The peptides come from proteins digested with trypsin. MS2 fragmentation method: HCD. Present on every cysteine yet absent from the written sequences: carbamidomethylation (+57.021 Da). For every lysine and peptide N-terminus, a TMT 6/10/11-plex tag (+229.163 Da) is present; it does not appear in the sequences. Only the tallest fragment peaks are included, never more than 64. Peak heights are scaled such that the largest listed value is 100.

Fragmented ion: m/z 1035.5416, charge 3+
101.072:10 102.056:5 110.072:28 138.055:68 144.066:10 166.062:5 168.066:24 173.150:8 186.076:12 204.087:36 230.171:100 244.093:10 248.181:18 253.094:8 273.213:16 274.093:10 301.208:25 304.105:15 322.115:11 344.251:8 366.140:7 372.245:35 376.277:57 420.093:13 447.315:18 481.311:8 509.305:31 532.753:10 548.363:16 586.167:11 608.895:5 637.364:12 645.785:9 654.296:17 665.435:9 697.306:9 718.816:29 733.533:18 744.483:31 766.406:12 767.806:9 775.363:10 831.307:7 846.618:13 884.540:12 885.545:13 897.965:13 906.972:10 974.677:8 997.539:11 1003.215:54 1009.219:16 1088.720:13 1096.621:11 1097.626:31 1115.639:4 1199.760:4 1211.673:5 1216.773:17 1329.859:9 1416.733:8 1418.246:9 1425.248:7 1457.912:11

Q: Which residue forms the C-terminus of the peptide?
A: Lysine, symbol K.

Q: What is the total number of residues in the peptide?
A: Length: 20 residues.

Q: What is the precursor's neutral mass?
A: Using (m/z − 1.00728) × 3, the mass is 3103.603 Da.

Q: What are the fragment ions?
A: 376.277 is y1 +K | 733.533 is y2 +K | 846.618 is y3 +L | 974.677 is y4 +Q | 1088.720 is y5 +N | 1216.773 is y6 +Q | 608.895 is y6²⁺ | 1329.859 is y7 +I | 665.435 is y7²⁺ | 1457.912 is y8 +Q | 301.208 is b1 +A | 372.245 is b2 +A | 509.305 is b3 +H | 637.364 is b4 +Q | 766.406 is b5 +E | 767.806 is b11²⁺ | 1199.760 is y6-NH3 | 532.753 is b8-H3PO4²⁺ | 654.296 is b10-H3PO4²⁺ | 718.816 is b11-H3PO4²⁺ | 775.363 is b12-H3PO4²⁺ | 273.213 is a1 | 344.251 is a2 | 481.311 is a3 | 101.072 is imm(Q) | 102.056 is imm(E) | 110.072 is imm(H) | 230.171 is whole tag

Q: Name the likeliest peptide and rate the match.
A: AAHQES(ph)DNENEIQIQNQLKK (confident)

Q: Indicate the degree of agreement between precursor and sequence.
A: Calc. m/z 1035.5375, error +3.9 ppm.

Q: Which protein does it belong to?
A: Zinc finger MYM-type protein 4 (Zmym4, A2A791), residues 116 to 135.

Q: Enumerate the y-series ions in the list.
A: y1, y2, y3, y4, y5, y6, y7 and y8.

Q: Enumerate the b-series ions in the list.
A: b1, b2, b3, b4, b5 and b11.